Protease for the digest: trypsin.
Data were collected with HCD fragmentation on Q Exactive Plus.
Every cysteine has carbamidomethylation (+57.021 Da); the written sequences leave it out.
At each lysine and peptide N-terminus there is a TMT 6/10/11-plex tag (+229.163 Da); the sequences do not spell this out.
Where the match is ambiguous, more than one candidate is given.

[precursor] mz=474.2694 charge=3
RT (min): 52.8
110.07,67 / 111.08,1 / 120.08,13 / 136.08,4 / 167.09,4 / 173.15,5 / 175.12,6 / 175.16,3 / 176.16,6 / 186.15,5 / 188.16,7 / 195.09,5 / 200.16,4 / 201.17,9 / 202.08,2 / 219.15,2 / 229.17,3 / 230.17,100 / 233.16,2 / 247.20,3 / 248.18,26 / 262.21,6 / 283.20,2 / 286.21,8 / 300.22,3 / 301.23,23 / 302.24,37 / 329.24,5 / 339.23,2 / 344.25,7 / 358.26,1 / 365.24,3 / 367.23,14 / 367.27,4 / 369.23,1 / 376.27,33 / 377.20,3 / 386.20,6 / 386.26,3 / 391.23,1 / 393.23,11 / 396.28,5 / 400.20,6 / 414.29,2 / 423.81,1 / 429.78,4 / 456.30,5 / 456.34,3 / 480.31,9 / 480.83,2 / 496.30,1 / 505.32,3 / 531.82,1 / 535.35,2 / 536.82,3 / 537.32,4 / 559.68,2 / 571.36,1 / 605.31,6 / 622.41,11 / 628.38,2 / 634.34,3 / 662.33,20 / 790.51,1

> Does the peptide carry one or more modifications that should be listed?
Yes, it bears deamidation on N3.

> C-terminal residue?
That is lysine (K).

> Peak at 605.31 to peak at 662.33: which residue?
A difference of 57.02 is observed; it matches glycine (G), residue mass 57.02.

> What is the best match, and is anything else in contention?
YPN(deam)GHFVK (prob. 95%)

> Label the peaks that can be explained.
imm. H at 110.07 | imm. F at 120.08 | imm. Y at 136.08 | cleaved tag at 230.17 | y1-H2O at 358.26 | a1 at 365.24 | y1 at 376.27 | b1 at 393.23 | b5++ at 400.20 | b3 at 605.31 | y3 at 622.41 | a4 at 634.34 | b4 at 662.33

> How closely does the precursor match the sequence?
A theoretical m/z of 474.2712 puts the error at -3.7 ppm.

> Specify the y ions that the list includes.
y1 and y3.